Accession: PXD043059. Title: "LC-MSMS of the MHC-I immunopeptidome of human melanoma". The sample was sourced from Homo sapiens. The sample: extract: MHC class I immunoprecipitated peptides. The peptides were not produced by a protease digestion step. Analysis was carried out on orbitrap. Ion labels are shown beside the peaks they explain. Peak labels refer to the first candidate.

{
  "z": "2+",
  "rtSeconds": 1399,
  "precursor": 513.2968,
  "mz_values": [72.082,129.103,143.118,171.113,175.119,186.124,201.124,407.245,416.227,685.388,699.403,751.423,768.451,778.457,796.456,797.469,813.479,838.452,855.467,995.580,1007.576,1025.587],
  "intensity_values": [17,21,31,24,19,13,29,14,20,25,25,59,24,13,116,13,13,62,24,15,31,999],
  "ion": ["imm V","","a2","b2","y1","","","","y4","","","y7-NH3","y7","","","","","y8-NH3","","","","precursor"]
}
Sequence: AVSPVRPSGR
Posterior probability: 90%
Mods: none
Precursor error: +1.2 ppm
Intensity explained: 78%
Cleavages seen: 4 of 9
Observed mass: 1024.579 Da
Order not shown by the fragments: A1-V2, P4-R6, P7-G9